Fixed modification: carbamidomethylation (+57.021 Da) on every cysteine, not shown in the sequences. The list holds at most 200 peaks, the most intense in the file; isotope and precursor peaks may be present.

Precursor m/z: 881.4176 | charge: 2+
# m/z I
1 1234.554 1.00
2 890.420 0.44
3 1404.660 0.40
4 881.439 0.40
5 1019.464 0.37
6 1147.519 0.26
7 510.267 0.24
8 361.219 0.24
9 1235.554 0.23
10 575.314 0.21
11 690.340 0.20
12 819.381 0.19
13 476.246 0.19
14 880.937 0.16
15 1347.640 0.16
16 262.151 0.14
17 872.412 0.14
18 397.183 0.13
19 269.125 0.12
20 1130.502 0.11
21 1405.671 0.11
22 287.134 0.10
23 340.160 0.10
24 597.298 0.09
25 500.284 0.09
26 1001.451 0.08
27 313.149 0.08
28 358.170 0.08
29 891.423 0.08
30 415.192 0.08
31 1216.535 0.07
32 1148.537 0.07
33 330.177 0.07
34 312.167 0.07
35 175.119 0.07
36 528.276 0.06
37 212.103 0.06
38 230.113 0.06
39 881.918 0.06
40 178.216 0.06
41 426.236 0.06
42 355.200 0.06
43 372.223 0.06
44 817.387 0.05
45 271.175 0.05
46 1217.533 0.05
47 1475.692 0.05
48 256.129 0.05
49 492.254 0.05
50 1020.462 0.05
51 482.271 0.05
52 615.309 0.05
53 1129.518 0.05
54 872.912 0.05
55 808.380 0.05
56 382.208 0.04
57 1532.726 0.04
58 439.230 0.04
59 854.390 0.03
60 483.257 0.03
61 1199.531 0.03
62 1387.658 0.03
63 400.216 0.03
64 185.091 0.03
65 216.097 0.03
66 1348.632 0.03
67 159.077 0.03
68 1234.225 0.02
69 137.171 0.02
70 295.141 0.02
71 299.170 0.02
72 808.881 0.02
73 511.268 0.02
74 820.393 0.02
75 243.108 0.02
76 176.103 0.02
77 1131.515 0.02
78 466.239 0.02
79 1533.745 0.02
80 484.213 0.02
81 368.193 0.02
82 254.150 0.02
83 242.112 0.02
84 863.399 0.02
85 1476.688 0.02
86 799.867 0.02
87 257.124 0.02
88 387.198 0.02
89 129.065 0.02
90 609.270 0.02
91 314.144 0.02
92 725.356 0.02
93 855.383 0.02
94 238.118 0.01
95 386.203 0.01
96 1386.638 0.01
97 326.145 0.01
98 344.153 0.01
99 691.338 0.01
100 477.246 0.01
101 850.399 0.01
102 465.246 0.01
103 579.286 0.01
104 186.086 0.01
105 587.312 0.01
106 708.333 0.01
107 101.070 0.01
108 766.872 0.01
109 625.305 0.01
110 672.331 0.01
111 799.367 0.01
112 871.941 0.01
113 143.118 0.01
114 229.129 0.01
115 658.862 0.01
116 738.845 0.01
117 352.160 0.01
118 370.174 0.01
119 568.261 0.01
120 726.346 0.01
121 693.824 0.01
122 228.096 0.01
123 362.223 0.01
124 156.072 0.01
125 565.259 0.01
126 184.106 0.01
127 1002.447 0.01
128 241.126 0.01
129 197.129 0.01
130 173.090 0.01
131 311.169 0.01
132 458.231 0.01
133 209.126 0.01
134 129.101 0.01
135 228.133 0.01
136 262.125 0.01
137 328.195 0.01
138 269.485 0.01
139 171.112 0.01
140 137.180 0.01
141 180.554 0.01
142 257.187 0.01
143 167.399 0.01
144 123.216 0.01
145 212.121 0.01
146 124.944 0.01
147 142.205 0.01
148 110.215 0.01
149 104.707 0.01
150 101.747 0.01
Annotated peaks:
m/z 175.119: y1
m/z 262.151: y2
m/z 361.219: y3
m/z 476.246: y4
m/z 575.314: y5
m/z 690.340: y6
m/z 819.381: y7
m/z 890.420: y8
m/z 1019.464: y9
m/z 1147.519: y10
m/z 1234.554: y11
m/z 1347.640: y12
m/z 1404.660: y13
m/z 1475.692: y14
m/z 1532.726: y15
m/z 817.387: y16(2+)
m/z 230.113: b2
m/z 287.134: b3
m/z 358.170: b4
m/z 415.192: b5
m/z 528.276: b6
m/z 615.309: b7
m/z 872.412: b9
m/z 458.231: y4-H2O
m/z 672.331: y6-H2O
m/z 1001.451: y9-H2O
m/z 1129.518: y10-H2O
m/z 1130.502: y10-NH3
m/z 565.259: y10-H2O(2+)
m/z 1216.535: y11-H2O
m/z 609.270: y11-NH3(2+)
m/z 1386.638: y13-H2O
m/z 693.824: y13-H2O(2+)
m/z 808.380: y16-H2O(2+)
m/z 212.103: b2-H2O
m/z 269.125: b3-H2O
m/z 340.160: b4-H2O
m/z 397.183: b5-H2O
m/z 510.267: b6-H2O
m/z 597.298: b7-H2O
m/z 725.356: b8-H2O
m/z 726.346: b8-NH3
m/z 855.383: b9-NH3
m/z 101.070: a1
m/z 330.177: a4
m/z 387.198: a5
m/z 500.284: a6
m/z 587.312: a7
m/z 129.065: internal GA
m/z 143.118: internal GL-CO
m/z 159.077: internal TG
m/z 171.112: internal GL
m/z 186.086: internal GAG
m/z 216.097: internal SQ
m/z 299.170: internal GAGL
m/z 386.203: internal GLSQ
m/z 362.223: y3 M+1
m/z 477.246: y4 M+1
m/z 511.268: b6-H2O M+1
m/z 691.338: y6 M+1
m/z 808.881: y16-H2O(2+) M+1
m/z 820.393: y7 M+1
m/z 891.423: y8 M+1
m/z 1002.447: y9-H2O M+1
m/z 1020.462: y9 M+1
m/z 1131.515: y10-NH3 M+1
m/z 1148.537: y10 M+1
m/z 1217.533: y11-H2O M+1
m/z 1235.554: y11 M+1
m/z 1348.632: y12 M+1
m/z 1405.671: y13 M+1
m/z 1476.688: y14 M+1
m/z 1533.745: y15 M+1
Top candidate: QTGAGLSQEAEDVDVSR
Match confidence: 99%
Molecular formula: C70H116N22O31
Calculated monoisotopic mass: 1760.8177 Da
Precursor mass error: +1.7 ppm
Cleavages seen: 16 of 16
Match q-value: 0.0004

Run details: Sample conditions: run type: standard; material: synthetic tryptic peptide pool. Instrument = Orbitrap Fusion ETD; fragmentation = HCD. The sample consists of synthetic peptides.